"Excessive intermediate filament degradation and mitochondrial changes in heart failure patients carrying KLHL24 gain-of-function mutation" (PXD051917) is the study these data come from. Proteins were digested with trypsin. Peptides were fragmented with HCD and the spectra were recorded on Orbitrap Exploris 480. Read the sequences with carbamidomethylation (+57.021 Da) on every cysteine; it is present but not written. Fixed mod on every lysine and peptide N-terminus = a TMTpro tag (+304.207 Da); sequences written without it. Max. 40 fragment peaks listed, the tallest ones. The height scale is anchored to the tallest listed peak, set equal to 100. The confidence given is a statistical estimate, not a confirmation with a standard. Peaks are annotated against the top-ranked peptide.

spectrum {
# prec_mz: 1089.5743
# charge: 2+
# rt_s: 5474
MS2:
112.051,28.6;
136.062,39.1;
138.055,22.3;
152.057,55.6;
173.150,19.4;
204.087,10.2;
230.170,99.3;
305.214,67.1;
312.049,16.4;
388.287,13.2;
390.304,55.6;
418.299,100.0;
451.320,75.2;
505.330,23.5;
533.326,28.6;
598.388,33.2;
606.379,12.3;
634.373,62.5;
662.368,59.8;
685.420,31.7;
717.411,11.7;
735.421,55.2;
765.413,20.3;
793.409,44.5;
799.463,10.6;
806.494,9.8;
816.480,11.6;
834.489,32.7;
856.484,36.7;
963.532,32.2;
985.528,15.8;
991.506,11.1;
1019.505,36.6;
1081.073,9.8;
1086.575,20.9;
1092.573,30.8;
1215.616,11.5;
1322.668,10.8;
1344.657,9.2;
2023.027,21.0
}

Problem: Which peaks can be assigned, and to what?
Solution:
b1: 418.30
y1: 451.32
cleaved tag: 305.21
b3: 634.37
a1: 390.30
b4: 735.42
y5: 856.48
y2: 598.39
b5: 834.49
b6: 963.53
y3: 685.42
b7: 1092.57
b2: 505.33
y7: 1086.58
y6: 985.53
a3: 606.38
b4-H2O: 717.41
b5-H2O: 816.48
y8: 1215.62
b9: 1322.67
y4: 799.46
a5: 806.49
y9: 1344.66

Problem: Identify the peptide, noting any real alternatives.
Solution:
#1 LSETVEETEGNSFK (99%)

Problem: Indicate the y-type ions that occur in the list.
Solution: y1, y2, y3, y4, y5, y6, y7, y8 and y9.

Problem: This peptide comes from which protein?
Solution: Titin (TTN, Q8WZ42), residues 9182 to 9195.

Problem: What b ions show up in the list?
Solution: b1, b2, b3, b4, b5, b6, b7 and b9.

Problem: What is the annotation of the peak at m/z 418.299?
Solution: The peak at m/z 418.299 is assigned to b1, which represents the first residue (L), charge 1+.